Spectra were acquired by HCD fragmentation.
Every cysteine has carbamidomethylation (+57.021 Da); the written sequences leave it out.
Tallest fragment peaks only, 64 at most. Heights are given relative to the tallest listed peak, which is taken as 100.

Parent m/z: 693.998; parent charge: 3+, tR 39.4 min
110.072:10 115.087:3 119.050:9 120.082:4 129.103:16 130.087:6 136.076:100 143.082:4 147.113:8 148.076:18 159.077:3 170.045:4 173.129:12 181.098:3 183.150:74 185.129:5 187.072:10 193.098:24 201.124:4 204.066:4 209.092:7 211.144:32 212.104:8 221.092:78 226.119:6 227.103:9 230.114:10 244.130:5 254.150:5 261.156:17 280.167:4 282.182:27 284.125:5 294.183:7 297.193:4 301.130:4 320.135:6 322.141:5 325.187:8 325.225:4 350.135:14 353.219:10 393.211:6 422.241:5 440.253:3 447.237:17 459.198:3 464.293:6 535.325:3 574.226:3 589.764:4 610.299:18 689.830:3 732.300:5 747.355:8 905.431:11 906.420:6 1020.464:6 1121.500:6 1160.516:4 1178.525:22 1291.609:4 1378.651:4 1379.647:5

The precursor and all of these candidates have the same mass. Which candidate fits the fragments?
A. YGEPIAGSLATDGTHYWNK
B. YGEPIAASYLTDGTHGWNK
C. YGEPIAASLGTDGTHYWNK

Choice C (YGEPIAASLGTDGTHYWNK). b and y ions that find a matching peak: 10 for A, 8 for B and 15 for C.

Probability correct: 0.99
Assigned peaks: Imm-H 110.072; int. AA-28 115.087; y1-18 129.103; y1-17 130.087; Imm-Y 136.076; int. AA 143.082; y1 147.113; int. AS 159.077; int. SL-28 173.129; int. PI-28 183.150; int. IA 185.129; int. GE 187.072; a2 193.098; int. SL 201.124; int. EP-18 209.092; int. PI 211.144; int. AAS-18 212.104; b2 221.092; int. EP 227.103; int. AAS 230.114; y2-17 244.130; y2 261.156; int. PIA 282.182; int. GEP 284.125; int. HY 301.130; a3 322.141; b3 350.135; int. PIAA 353.219; int. PIAAS 440.253; y3 447.237; int. GTHY 459.198; y10^2+ 589.764; y4 610.299; y12^2+ 689.830; y5 747.355; y7 905.431; y8 1020.464; y9 1121.500; y10-18 1160.516; y10 1178.525; y11 1291.609; y12 1378.651; y12 isotope 1379.647